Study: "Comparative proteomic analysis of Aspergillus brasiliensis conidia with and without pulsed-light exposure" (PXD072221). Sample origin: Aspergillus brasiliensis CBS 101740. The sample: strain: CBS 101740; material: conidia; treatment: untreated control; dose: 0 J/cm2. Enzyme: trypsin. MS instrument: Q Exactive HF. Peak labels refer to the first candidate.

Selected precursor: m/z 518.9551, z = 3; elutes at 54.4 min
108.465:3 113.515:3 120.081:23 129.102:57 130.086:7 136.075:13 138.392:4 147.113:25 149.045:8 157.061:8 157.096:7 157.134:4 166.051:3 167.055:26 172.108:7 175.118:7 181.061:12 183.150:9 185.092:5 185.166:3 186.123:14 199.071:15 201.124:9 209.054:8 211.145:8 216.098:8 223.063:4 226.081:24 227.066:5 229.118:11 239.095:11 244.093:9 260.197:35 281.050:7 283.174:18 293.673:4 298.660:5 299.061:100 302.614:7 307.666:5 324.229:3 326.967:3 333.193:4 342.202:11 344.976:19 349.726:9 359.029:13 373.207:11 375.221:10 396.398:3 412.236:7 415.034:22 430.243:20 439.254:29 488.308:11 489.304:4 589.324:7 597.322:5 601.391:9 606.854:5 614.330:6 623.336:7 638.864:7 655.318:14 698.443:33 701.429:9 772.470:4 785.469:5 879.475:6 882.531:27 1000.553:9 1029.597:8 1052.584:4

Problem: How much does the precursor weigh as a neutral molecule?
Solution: A neutral mass of 1553.843 Da follows from (m/z − 1.00728) × 3.

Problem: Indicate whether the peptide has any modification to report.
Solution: Nope.

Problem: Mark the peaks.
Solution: 129.102 is y1-H2O+, 260.197 is y2+, 698.443 is y6+, 439.254 is internal-PLLD, 882.531 is y8+, 147.113 is y1+, 226.081 is b2-H2O+, 120.081 is imm(F), 430.243 is internal-PGKF, 283.174 is internal-PGK, 655.318 is b6-H2O+, 342.202 is internal-LLD, 488.308 is y4+, 375.221 is y3+, 244.093 is b2+, 601.391 is y5+, 349.726 is y6++, 216.098 is a2+, 1029.597 is y9+, 130.086 is y1-NH3+, 623.336 is internal-PSPLLD, 614.330 is internal-PGKFPS, 227.066 is b2-NH3+, 785.469 is y7+, 333.193 is internal-GKF, 324.229 is internal-PLL

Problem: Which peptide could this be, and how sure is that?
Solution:
1. ENPGKFPSPLLDIK - 99%

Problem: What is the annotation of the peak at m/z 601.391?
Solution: Assignment for m/z 601.391: y5+, i.e. the last 5 residues (LLDIK), charge 1+.

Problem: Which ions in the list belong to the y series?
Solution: y1, y2, y3, y4, y5, y6, y7, y8 and y9.